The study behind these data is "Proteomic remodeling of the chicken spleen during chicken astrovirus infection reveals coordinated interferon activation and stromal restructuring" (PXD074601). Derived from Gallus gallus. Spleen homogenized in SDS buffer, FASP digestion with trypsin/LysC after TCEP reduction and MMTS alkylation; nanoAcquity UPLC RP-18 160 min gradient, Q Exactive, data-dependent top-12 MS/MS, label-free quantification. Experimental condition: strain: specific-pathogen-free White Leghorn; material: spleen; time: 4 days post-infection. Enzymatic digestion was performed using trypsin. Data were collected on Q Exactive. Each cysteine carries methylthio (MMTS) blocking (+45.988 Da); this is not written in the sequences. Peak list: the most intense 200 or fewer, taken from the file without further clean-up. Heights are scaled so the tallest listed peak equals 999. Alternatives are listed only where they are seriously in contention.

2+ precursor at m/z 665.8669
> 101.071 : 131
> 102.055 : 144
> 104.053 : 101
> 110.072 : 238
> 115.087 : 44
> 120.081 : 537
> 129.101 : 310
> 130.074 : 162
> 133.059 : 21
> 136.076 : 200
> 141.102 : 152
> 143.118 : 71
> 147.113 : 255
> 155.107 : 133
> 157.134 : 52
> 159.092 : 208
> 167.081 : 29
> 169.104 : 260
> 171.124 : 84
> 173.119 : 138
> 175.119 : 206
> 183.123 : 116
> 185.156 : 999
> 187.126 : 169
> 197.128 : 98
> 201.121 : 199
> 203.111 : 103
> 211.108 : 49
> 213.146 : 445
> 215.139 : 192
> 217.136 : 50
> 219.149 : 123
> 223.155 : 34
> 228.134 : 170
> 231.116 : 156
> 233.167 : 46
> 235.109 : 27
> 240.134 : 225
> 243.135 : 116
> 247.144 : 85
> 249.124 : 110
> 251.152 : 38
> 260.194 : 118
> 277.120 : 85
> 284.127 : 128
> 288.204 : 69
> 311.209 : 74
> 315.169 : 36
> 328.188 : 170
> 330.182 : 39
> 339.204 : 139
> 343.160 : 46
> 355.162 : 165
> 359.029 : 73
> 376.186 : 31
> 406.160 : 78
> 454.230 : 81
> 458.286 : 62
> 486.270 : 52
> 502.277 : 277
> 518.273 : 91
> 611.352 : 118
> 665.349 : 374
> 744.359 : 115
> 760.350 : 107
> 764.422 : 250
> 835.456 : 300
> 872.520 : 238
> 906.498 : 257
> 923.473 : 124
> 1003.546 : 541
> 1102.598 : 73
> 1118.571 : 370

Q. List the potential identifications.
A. {"VLDPAAVFEELK": "high, 99%"}

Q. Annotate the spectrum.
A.
- Imm-E, 102.055
- Imm-F, 120.081
- y1-18, 129.101
- y1, 147.113
- int PAA, 240.134
- y2, 260.194
- b3, 328.188
- int PAAV, 339.204
- int DPAA, 355.162
- int VFE, 376.186
- int FEE, 406.160
- int PAAVF, 486.270
- y9^2+, 502.277
- y4, 518.273
- y6, 764.422
- y7, 835.456
- y8, 906.498
- y9, 1003.546
- y10, 1118.571